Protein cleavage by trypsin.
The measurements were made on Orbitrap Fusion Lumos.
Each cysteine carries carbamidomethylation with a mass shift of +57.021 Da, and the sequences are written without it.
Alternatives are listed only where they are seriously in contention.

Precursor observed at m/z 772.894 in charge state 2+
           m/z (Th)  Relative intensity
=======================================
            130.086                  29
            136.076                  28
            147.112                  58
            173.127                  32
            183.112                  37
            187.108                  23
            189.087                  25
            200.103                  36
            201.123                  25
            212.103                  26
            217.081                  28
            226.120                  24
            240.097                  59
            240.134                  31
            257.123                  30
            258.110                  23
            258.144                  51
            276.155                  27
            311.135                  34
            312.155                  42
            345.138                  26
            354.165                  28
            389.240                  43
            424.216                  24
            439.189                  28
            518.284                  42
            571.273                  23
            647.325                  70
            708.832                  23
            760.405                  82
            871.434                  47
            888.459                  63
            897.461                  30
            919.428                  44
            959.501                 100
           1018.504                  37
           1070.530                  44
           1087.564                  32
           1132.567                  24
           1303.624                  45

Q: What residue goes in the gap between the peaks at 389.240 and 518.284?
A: The difference is 129.044, which corresponds to glutamate (E), residue mass 129.043.

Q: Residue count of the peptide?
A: Number of residues: 13.

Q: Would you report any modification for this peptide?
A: None to report.

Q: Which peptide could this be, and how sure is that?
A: ISEQQAQLEELEK
Probability: 99%

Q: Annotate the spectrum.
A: {"y1-NH3": 130.086, "y1": 147.112, "a2": 173.127, "b2-H2O": 183.112, "int(SE-CO)": 189.087, "int(QA)": 200.103, "b2": 201.123, "int(SE)": 217.081, "int(EQ-H2O)": 240.097, "int(QQ)": 257.123, "int(EQ)": 258.110, "y2-H2O": 258.144, "y2": 276.155, "b3-H2O": 312.155, "int(SEQ)": 345.138, "y3": 389.240, "y4": 518.284, "y5": 647.325, "y6": 760.405, "y7-NH3": 871.434, "y7": 888.459, "y8": 959.501, "y9-NH3": 1070.530, "y9": 1087.564}

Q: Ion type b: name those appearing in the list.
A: b2.